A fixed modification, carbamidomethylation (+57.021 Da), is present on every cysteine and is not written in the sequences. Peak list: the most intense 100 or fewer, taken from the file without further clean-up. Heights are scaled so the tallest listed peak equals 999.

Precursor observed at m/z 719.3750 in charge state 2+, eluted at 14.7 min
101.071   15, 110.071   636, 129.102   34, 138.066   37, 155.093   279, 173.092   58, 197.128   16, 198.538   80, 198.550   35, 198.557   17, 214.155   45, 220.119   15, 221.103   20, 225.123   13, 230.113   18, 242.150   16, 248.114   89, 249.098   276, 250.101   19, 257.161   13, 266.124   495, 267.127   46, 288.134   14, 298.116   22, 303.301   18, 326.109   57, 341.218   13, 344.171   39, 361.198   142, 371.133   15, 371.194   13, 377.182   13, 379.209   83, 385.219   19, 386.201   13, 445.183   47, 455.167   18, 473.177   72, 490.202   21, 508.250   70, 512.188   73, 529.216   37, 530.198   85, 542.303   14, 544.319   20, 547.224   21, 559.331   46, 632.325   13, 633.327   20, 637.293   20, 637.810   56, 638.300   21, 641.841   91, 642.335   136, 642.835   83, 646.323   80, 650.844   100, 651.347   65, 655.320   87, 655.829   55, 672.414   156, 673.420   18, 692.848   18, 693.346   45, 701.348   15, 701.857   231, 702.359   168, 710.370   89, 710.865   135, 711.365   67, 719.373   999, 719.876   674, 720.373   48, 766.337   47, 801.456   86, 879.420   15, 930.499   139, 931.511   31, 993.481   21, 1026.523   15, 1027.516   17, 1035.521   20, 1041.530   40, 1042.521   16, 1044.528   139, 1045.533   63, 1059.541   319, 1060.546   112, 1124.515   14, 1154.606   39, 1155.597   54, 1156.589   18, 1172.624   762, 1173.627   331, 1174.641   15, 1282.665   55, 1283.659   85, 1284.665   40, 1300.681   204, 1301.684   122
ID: HQLEEELRQQK
ID confidence: almost certain
Modified residues: none; Monoisotopic mass: 1436.7372 Da; Share of listed intensity explained: 77%; Cleavages seen: 9 of 10; From protein: Targeting protein for Xklp2 (TPX2, Q9ULW0); Protein positions: 610-620; Neutral mass: 1436.735 Da; Order not shown by the fragments: none
Interpreted peaks: 719.373 parent^2 | 1172.624 y9 | 719.876 parent^2+i | 110.071 imm. H | 266.124 b2 | 1173.627 y9+i | 1059.541 y8 | 249.098 b2-NH3 | 1300.681 y10 | 672.414 y5 | 361.198 b3-H2O | 930.499 y7 | 642.335 y10-NH3^2 | 710.865 parent-NH3^2 | 1301.684 y10+i | 1060.546 y8+i | 650.844 y10^2 | 641.841 y10-H2O^2 | 248.114 b2-H2O | 710.370 parent-H2O^2 | 801.456 y6 | 1283.659 y10-NH3 | 642.835 y10-NH3^2+i | 379.209 b3 | 646.323 b10^2 | 508.250 b4 | 711.365 parent-NH3^2+i | 651.347 y10^2+i | 637.810 b10-NH3^2 | 1282.665 y10-H2O | 1155.597 y9-NH3 | 720.373 parent^2+2i | 766.337 b6 | 267.127 b2+i | 559.331 y4 | 214.155 internal-QL-CO | 1041.530 y8-H2O | 1284.665 y10-NH3+i | 1154.606 y9-H2O | 129.102 y1-H2O | 1035.521 b8 | 637.293 b5 | 250.101 b2-NH3+i | 385.219 y3-H2O | 673.420 y5+i | 242.150 internal-QL | 879.420 b7 | 101.071 imm. Q | 542.303 y4-NH3 | 257.161 y2-H2O | 386.201 y3-NH3 | 371.194 internal-QLE

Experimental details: organism=Homo sapiens. Cleavage enzyme: trypsin. Fragmentation = HCD.